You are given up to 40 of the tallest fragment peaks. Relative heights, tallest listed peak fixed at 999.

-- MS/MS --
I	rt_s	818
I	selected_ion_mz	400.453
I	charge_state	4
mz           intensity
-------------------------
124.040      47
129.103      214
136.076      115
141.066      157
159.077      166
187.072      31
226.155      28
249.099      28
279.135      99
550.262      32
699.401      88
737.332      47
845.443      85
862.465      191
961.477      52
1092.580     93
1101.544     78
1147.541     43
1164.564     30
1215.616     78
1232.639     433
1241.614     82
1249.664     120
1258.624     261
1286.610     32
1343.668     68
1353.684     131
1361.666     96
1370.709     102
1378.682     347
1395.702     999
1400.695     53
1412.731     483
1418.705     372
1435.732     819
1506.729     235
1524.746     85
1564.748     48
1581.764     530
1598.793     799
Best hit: GEHRQERRDRPY (90%)
Elemental formula: C65H103N27O21 | Share of listed intensity explained: 42% | Bonds covered: 5 of 11 | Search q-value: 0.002 | Taxon: Homo sapiens | Neutral mass: 1597.783 Da
Ions assigned: y10-NH3 at 1395.702 | parent at 1598.793 | y10 at 1412.731 | y6 at 862.465 | a2 at 159.077 | immonium Y at 136.076 | y2 at 279.135 | y6-NH3 at 845.443 | y11-NH3 at 1524.746 | b11-NH3 at 1400.695 | b6 at 737.332 | b9-NH3 at 1147.541 | y4 at 550.262 | b2 at 187.072 | b9 at 1164.564

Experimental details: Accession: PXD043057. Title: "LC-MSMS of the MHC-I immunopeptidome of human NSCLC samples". Sample origin: Homo sapiens. The peptides under study were measured in the absence of a protease digestion step. Data acquired on orbitrap.